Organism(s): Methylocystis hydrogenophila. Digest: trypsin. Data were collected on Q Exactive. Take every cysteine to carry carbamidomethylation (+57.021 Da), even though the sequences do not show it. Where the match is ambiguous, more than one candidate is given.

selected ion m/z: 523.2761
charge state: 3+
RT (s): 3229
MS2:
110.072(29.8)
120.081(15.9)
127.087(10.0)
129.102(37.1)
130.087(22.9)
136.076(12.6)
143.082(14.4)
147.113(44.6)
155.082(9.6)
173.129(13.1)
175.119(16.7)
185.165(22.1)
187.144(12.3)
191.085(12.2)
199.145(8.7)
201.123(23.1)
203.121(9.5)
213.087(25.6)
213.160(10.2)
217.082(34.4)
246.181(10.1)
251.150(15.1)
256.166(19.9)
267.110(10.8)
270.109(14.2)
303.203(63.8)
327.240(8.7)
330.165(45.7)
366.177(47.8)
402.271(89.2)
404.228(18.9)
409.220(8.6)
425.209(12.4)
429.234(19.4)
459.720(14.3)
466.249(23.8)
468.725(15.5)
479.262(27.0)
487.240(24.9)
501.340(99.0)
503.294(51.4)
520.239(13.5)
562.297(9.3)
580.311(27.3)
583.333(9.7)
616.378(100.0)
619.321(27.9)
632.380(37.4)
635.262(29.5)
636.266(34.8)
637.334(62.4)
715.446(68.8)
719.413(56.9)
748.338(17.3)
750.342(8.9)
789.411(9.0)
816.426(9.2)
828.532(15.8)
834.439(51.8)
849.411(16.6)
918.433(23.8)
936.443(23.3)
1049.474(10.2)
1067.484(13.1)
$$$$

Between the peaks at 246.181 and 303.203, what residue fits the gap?
They sit 57.022 apart, and that matches glycine (G) (residue mass 57.021).

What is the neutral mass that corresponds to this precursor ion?
In daltons, 1566.806, from (m/z − 1.00728) × 3.

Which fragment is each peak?
  147.11 y1 +K
  246.18 y2 +V
  303.20 y3 +G
  402.27 y4 +V
  501.34 y5 +V
  632.38 y6 +M
  719.41 y7 +S
  834.44 y8 +D
  466.25 y9^2 +P
  366.18 b3 +VEH
  479.26 b4 +L
  580.31 b5 +T
  637.33 b6 +G
  849.41 b8 +PD
  425.21 b8^2
  936.44 b9 +S
  468.73 b9^2
  1067.48 b10 +M
  129.10 y1-H2O
  130.09 y1-NH3
  816.43 y8-H2O
  562.30 b5-H2O
  619.32 b6-H2O
  918.43 b9-H2O
  459.72 b9-H2O^2
  1049.47 b10-H2O
  201.12 a2
  127.09 int GP-CO
  155.08 int GP
  199.15 int VV
  213.09 int PD
  251.15 int HL
  256.17 int VVG
  267.11 int EH
  270.11 int GPD
  409.22 int HLTG
  110.07 Imm-H

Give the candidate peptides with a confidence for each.
VEHLTGPDSMVVGVK
Estimated confidence: 0.99
Likely also present: TDIVIVSAAR (2+, m/z 522.81): y1 175.12, b2 217.08, b3 330.17, y4 404.23, b4 429.23, y5 503.29, y6 616.38, y7 715.45, y8 828.53